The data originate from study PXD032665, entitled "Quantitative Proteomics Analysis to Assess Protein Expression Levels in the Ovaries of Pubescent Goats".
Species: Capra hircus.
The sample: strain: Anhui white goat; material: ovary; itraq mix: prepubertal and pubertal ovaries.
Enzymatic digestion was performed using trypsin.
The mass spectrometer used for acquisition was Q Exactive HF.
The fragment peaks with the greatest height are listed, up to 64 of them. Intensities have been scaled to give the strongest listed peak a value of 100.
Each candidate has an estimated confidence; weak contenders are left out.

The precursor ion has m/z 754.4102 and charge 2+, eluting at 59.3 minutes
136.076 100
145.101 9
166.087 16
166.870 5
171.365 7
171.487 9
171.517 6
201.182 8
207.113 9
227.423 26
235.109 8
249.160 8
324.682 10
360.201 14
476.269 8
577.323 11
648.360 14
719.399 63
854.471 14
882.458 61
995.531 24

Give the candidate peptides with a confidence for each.
1. [+304.2054]-GNTAAYLLYAF: near certain, 99%

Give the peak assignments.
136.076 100 Y immonium
145.101 9 none
166.087 16 y1
166.870 5 none
171.365 7 none
171.487 9 none
171.517 6 none
201.182 8 none
207.113 9 AY-CO internal
227.423 26 none
235.109 8 AY internal
249.160 8 none
324.682 10 none
360.201 14 none
476.269 8 b2
577.323 11 b3
648.360 14 b4
719.399 63 b5
854.471 14 none
882.458 61 b6
995.531 24 b7

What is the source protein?
Arginine--tRNA ligase, cytoplasmic (RARS1, A0A452FHC1), residues 528 to 538.

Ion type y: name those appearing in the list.
y1.

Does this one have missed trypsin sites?
The peptide contains none.

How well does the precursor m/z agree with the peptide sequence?
The mass error is +2.2 ppm, as the calculated m/z is 754.4085.